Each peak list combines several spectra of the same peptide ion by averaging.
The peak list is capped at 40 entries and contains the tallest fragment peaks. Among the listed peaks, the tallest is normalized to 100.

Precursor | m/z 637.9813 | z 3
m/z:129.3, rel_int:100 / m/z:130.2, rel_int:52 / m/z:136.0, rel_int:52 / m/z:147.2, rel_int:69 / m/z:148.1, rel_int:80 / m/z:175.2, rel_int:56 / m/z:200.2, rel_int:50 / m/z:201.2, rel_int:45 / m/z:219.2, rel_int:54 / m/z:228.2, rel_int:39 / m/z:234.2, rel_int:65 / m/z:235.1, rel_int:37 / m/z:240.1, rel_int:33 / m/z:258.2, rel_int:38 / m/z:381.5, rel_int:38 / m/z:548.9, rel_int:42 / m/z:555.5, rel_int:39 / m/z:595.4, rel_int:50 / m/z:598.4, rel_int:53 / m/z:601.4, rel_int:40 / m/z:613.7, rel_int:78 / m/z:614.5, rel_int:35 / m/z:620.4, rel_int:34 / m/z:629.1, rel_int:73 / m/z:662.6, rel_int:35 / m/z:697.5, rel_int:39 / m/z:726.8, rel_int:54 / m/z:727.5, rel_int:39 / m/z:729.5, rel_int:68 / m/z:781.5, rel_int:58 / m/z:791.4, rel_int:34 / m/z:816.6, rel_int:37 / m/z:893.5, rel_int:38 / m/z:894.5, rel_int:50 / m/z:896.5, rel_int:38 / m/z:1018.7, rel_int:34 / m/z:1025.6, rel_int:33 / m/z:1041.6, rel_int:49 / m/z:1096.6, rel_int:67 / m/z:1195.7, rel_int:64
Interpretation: LERPVEGDEAVQEVAAAE
Match confidence: high
Lower-ranked matches: none
Modified residues: none; Intensity explained: 36%; Bonds covered: 11 of 17; Residues whose order the peaks leave open: L1-R3, P4-V5, E6-G7, V14-A16
Peak identities: 148.1 = y1 | 219.2 = y2 | 816.6 = y8 | 200.2 = b3++ | 595.4 = b5 | 781.5 = b7 | 896.5 = b8 | 1025.6 = b9 | 1096.6 = b10 | 548.9 = b10++ | 1195.7 = b11 | 598.4 = b11++ | 662.6 = b12++ | 726.8 = b13++

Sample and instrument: Sampled organism(s): Zea mays. Fragmentation was carried out by HCD. Fragment masses are of low resolution, good to about 0.5 m/z.